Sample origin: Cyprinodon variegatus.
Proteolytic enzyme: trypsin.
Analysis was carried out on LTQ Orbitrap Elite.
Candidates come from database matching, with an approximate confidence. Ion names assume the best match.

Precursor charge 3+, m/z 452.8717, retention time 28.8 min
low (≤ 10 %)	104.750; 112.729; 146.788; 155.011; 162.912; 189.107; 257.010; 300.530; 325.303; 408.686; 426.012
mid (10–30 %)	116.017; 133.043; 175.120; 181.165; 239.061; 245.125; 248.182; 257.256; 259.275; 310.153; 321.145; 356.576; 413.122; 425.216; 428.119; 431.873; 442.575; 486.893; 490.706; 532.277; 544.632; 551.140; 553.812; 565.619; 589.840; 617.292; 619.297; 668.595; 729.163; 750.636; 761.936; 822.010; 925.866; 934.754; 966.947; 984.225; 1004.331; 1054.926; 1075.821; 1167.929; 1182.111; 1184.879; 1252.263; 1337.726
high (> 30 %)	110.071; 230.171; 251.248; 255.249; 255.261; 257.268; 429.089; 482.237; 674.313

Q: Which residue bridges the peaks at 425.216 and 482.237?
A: Observed 57.021, residue mass 57.021, matched to glycine (G).

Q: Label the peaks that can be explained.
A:
- y1 +R, 175.120
- y3 +YS, 425.216
- y4 +G, 482.237
- y5 +H, 619.297
- y5++, 310.153
- y9++, 490.706
- y2-NH3, 245.125
- b4-CH4SO, 617.292
- b5-CH4SO, 674.313
- Imm-H, 110.071
- Imm-C(cam), 133.043
- intact tag, 230.171

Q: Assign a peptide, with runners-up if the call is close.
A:
#1 [+229.1629]-M[+15.9949]SC[+57.0215]GGHGYSR | high, 99%

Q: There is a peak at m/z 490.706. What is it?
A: The peak at m/z 490.706 comes from y9++, that is, the last 9 residues (SCGGHGYSR), charge 2+.

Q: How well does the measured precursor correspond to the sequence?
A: We calculate m/z 452.8711, so the error is +1.4 ppm.

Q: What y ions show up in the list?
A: y1, y3, y4, y5 and y9.